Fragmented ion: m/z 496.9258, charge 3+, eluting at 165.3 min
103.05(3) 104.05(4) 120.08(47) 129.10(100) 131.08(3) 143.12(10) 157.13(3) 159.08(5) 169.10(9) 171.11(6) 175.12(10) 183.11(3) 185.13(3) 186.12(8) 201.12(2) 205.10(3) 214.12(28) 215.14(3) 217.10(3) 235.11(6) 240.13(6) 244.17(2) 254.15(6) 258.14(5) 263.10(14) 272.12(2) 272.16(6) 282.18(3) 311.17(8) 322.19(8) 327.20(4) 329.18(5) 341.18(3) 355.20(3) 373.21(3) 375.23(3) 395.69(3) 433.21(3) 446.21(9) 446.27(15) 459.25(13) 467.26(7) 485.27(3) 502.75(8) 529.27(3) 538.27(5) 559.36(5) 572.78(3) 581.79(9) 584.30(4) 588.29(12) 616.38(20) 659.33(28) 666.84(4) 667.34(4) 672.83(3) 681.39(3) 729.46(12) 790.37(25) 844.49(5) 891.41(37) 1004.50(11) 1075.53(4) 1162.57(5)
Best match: [+57.0215]-VGLSALTMAEHFR (confidence 85%)
Modifications: carbamidomethylation on the N-terminus
Calculated mass: 1487.7555 Da
Matched intensity: 78%
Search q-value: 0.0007
Order not fixed by the main ion series: none
Ions assigned: 104.05 immonium M; 120.08 immonium F; 129.10 a1; 131.08 SA-CO internal; 143.12 GL-CO internal; 157.13 AL-CO internal; 159.08 SA internal; 171.11 GL internal; 175.12 y1; 183.11 LS-H2O internal; 185.13 AL internal; 186.12 a2; 201.12 LS internal; 214.12 b2; 215.14 LT internal; 240.13 GLS-H2O internal; 254.15 LSA-H2O internal; 258.14 GLS internal; 272.16 LSA internal; 322.19 y2; 327.20 b3; 329.18 GLSA internal; 373.21 SALT internal; 395.69 y6++; 446.21 y7++; 459.25 y3; 467.26 b5-H2O; 485.27 b5; 502.75 y8++; 529.27 y9-H2O++; 538.27 y9++; 572.78 y10-H2O++; 581.79 y10++; 588.29 y4; 659.33 y5; 666.84 y12++; 667.34 y12++ isotope; 681.39 b7-H2O; 790.37 y6; 891.41 y7; 1004.50 y8; 1075.53 y9; 1162.57 y10

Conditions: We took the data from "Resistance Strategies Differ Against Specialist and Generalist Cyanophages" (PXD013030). Experimental condition: organism: Synechococcus; treatment: cyanophage infection. Protein digestion was performed with trypsin. Note that the data were acquired on Q Exactive with HCD fragmentation.